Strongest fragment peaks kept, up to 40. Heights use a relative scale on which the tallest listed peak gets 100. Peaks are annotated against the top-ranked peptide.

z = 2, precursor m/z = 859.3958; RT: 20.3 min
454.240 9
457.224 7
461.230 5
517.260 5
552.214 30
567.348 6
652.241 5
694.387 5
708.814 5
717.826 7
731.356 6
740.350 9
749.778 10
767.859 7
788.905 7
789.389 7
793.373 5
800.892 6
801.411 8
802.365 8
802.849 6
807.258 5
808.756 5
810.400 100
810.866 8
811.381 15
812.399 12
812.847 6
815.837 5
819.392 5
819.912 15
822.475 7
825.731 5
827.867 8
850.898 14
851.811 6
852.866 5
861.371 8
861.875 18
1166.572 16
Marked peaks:
* 1166.57 = y11
* 802.85 = y14++ +RS(ph)D
* 552.21 = b4
* 454.24 = b4-H3PO4
* 810.40 = precursor-H3PO4++
* 850.90 = precursor-NH3++
First choice: LRS(ph)DPGPPTETPSQR, 0.50
Precursor neutral mass: 1716.777 Da

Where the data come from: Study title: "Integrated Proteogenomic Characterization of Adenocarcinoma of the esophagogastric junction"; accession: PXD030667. This one is from Homo sapiens. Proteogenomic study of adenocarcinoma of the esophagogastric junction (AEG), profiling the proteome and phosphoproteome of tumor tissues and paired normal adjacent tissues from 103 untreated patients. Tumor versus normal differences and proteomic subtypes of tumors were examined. Peptides were generated by digestion with trypsin. The instrument used was autoflex.